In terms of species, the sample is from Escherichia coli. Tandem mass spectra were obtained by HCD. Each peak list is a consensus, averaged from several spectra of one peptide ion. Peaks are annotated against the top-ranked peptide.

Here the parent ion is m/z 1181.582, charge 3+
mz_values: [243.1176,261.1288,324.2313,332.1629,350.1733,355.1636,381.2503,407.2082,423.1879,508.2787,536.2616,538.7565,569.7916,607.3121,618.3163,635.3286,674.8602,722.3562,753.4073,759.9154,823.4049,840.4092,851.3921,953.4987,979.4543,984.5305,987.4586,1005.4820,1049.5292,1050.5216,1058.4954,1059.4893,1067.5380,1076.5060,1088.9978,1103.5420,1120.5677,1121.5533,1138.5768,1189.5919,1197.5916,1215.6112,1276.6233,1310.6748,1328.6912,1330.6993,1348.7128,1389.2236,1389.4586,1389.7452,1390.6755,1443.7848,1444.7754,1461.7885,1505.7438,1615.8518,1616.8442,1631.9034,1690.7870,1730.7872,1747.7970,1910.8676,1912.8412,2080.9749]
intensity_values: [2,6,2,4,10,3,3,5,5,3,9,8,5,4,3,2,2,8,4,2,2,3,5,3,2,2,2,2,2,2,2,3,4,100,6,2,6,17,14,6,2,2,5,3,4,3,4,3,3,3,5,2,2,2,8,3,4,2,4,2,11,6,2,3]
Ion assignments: y9 1076.5060, b11-17 1121.5533, b11 1138.5768, y9^2 538.7565, y6 722.3562, y10 1189.5919, b11-18 1120.5677, b4-17 423.1879, y7 851.3921, y11 1276.6233, y3 407.2082, b6-17 607.3121, b10 1067.5380, b13 1348.7128, int(PILG) 381.2503, b9 953.4987, b8 840.4092, b13-18 1330.6993, int(PQE) 355.1636, y9-17 1059.4893, y8 979.4543, b14 1461.7885, b14-17 1444.7754, y9-18 1058.4954, b10-17 1050.5216, b10-18 1049.5292, b14-18 1443.7848, int(PIL) 324.2313, b16 1631.9034
Candidate: QPVDIATDLNAPILGLYGGQDN[Deamidated]SIPQESVETMR - 98%
Calculated monoisotopic mass: 3541.7246 Da
Share of listed intensity explained: 62%
Bonds covered: 14 of 32
Protein: Putative carboxymethylenebutenolidase (ysgA, P56262)
Taxon: Escherichia coli
Order taken from the database: Q1-D8, P12-I13, G15-L16, Y17-N22, S28-E30, T31-R33